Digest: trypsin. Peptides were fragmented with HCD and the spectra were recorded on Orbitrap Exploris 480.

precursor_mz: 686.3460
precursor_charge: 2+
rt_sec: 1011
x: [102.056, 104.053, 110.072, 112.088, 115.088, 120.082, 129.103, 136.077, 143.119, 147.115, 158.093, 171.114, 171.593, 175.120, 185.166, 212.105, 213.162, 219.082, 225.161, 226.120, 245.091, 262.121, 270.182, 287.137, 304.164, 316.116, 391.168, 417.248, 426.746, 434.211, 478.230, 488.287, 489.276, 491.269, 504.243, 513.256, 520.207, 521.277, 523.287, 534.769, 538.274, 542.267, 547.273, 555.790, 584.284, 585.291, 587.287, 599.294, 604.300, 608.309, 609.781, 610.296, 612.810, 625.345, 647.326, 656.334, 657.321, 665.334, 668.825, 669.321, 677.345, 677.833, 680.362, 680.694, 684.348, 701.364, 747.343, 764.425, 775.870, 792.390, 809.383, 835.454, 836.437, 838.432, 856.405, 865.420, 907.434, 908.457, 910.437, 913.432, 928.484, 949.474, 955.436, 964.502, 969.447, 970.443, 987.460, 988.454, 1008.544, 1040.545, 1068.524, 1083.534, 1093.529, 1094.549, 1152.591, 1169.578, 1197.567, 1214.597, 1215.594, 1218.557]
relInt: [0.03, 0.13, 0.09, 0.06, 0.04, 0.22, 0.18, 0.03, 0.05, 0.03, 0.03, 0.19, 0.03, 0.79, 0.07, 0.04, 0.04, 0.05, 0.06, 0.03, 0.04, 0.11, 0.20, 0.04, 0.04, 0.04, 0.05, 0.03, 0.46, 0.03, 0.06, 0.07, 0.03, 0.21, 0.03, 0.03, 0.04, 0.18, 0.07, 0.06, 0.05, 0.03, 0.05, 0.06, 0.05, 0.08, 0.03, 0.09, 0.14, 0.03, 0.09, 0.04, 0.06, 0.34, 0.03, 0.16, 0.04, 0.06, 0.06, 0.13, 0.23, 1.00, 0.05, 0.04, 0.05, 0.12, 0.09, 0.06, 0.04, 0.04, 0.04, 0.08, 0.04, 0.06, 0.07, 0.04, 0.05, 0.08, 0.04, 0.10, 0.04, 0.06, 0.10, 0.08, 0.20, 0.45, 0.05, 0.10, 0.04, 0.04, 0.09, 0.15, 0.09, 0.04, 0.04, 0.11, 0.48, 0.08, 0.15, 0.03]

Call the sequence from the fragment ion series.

Neutral mass 1370.677 Da (precursor m/z 686.3460, 2+).

Start at 19.018 (water plus a proton) and follow the y series from the C-terminus:
y1 175.120: +156.102 = R
y2 304.164: +129.044 = E
y3 417.248: +113.084 = L/I
y4 488.287: +71.039 = A
y5 625.345: +137.058 = H
MH+ - last y ion: 746.34 = an unassigned stretch

b series from the N-terminal end, starting value H+ (1.007):
b2 262.121: +261.114 = possibly F + N (order not shown)
b3 391.168: +129.047 = E
b4 520.207: +129.039 = E
b6 747.343: +227.136 = possibly A + R, or L/I + N, or Q + V (order not shown)
b8 955.436: +208.093 = possibly A + H (order not shown)
b9 1068.524: +113.088 = L/I
b10 1197.567: +129.043 = E
From: last b ion; to: whole peptide (MH+ - H2O); difference: 156.11 = R

So far the sequence reads [gap 261.114]EE[gap 227.136]HALER, with masses in place of the unread parts. Read L as L or I.

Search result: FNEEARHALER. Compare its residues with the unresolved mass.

FN weighs 261.111, for the gap of 261.114.
AR weighs 227.138, for the gap of 227.136.
Peptide mass: 1370.669 Da (calculated).

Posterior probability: 99%
Identified fragments: {"y1": 175.12, "y2": 304.16, "y3": 417.25, "y4": 488.29, "y5": 625.35, "y7^2+": 426.75, "y8^2+": 491.27, "y9^2+": 555.79, "y10^2+": 612.81, "b2": 262.12, "b3": 391.17, "b4": 520.21, "b6": 747.34, "b8": 955.44, "b8^2+": 478.23, "b9": 1068.52, "b9^2+": 534.77, "b10": 1197.57, "b10^2+": 599.29, "y1-NH3": 158.09, "y2-NH3": 287.14, "y5-NH3": 608.31, "y6-NH3": 764.43, "y7-NH3": 835.45, "y8-NH3": 964.50, "y9-NH3": 1093.53, "y9-NH3^2+": 547.27, "y10-NH3^2+": 604.30, "b2-NH3": 245.09, "a10": 1169.58, "parent-H2O^2+": 677.35, "parent-NH3^2+": 677.83, "E immonium": 102.06, "H immonium": 110.07, "R-NH3 immonium": 112.09, "F immonium": 120.08}